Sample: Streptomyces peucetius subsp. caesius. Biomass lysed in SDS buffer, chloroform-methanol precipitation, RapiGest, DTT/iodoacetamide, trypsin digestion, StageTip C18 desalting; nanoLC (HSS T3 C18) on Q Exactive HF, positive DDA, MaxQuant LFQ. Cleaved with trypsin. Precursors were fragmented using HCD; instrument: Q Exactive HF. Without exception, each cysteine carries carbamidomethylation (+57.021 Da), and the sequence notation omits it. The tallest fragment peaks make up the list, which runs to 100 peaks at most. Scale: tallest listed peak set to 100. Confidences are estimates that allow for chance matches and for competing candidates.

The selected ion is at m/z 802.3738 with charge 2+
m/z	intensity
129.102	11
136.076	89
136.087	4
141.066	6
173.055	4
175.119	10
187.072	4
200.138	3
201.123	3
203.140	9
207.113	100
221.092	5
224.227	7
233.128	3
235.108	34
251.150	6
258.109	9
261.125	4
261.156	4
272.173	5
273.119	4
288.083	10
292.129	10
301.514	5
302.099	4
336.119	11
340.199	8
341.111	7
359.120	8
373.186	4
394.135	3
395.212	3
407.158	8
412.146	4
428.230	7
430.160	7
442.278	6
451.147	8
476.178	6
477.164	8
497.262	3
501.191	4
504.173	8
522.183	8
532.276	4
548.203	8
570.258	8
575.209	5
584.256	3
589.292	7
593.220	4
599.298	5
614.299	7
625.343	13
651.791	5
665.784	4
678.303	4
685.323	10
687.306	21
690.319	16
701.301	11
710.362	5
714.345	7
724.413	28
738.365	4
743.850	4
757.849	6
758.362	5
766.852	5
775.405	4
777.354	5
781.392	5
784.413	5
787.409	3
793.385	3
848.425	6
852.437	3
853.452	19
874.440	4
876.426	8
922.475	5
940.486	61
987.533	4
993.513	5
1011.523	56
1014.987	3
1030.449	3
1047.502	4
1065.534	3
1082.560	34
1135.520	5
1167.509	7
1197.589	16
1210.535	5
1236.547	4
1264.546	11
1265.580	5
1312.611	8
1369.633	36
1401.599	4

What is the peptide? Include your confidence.
AYGDDAASEVREHLA
Conf.: high

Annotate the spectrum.
immonium Y 136.08
internal GD 173.06
internal DA 187.07
y2 203.14
a2 207.11
internal YG 221.09
b2 235.11
internal HL 251.15
internal DAA 258.11
internal GDD 288.08
b3 292.13
internal DDA 302.10
internal YGD 336.12
y3 340.20
internal GDDA 359.12
b4 407.16
internal YGDD 451.15
y9-H2O++ 497.26
b5-H2O 504.17
b5 522.18
b6-H2O 575.21
b6 593.22
y11++ 599.30
y5 625.34
y13++ 685.32
b13++ 701.30
y6 724.41
b14++ 757.85
y14++ 766.85
y7 853.45
y8-H2O 922.48
y8 940.49
y9-H2O 993.51
y9 1011.52
y10-NH3 1065.53
y10 1082.56
y11 1197.59
a12 1236.55
b12 1264.55
y12 1312.61
y13 1369.63
b13 1401.60

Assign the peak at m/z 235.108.
The peak at m/z 235.108 is the ion b2, which here means the first 2 residues (AY), charge 1+.

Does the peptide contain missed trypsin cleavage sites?
Number missed: 1, directly after R11.

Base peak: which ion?
The signal at m/z 207.113 corresponds to a2, namely the first 2 residues (AY), charge 1+, minus CO.

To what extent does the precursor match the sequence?
The calculated m/z comes out at 802.3710, for an error of +3.5 ppm.